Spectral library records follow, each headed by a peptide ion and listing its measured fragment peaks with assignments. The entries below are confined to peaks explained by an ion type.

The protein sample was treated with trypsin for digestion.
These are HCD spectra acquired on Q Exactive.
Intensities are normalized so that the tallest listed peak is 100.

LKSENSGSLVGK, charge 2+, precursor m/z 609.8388
-----
1) (86.10 11) L/I immonium
2) (129.10 100) y1-H2O
3) (130.09 4) y1-NH3
4) (147.11 11) y1
5) (186.12 5) y2-H2O
6) (204.13 27) y2
7) (242.19 21) b2
8) (303.20 6) y3
9) (329.22 3) b3
10) (553.30 24) y11(2+)
11) (560.34 3) y6
12) (600.84 11) p-H2O(2+)
13) (601.33 7) p-NH3(2+)
14) (647.38 3) y7
15) (761.41 7) y8
16) (890.45 5) y9
17) (916.48 3) b9
18) (959.48 4) y10-H2O
19) (977.49 52) y10
-----
Conf.: 99%

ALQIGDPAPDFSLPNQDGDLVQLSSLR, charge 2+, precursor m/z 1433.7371
-----
1) (242.15 4) int(LQ)
2) (313.19 31) b3
3) (375.24 8) y3
4) (381.18 4) int(DPAP)
5) (414.20 9) int(QIGD)
6) (426.27 7) b4
7) (462.27 19) y4
8) (528.24 4) int(PAPDF)
9) (560.27 4) int(PDFSL)
10) (575.35 12) y5
11) (580.31 4) b6-H2O
12) (598.32 11) b6
13) (703.41 26) y6
14) (766.41 34) b8
15) (802.48 8) y7
16) (915.56 11) y8
17) (1051.03 14) y19(2+)
18) (1087.61 20) y10
19) (1125.55 6) b11
20) (1126.56 7) y21-NH3(2+)
21) (1135.08 32) y21(2+)
22) (1202.64 9) y11
23) (1212.59 7) b12
24) (1221.11 5) y23(2+)
25) (1307.66 6) b13-H2O
26) (1325.67 13) b13
27) (1330.70 5) y12
28) (1524.77 5) y14-NH3
29) (1541.79 100) y14
30) (1654.88 13) y15
31) (1741.91 16) y16
32) (1888.98 10) y17
33) (2101.05 42) y19
34) (2269.14 21) y21
35) (2441.19 7) y23
-----
Conf.: 99%

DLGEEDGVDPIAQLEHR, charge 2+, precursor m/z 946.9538
-----
1) (175.12 23) y1
2) (187.07 12) int(GE)
3) (201.12 15) a2
4) (229.12 15) b2
5) (286.14 11) b3
6) (312.18 18) y2
7) (316.11 8) int(GEE)
8) (415.18 10) b4
9) (431.14 9) int(GEED)
10) (441.22 13) y3
11) (544.22 10) b5
12) (554.31 16) y4
13) (617.83 7) y11(2+)
14) (659.25 9) b6
15) (682.36 15) y5
16) (716.27 8) b7
17) (753.40 28) y6
18) (832.90 15) y15(2+)
19) (930.36 13) b9
20) (937.95 13) p-H2O(2+)
21) (938.45 18) p-NH3(2+)
22) (963.54 100) y8
23) (1078.56 51) y9
24) (1177.64 6) y10
25) (1234.66 21) y11
26) (1349.68 16) y12
27) (1478.73 9) y13
-----
Conf.: 99%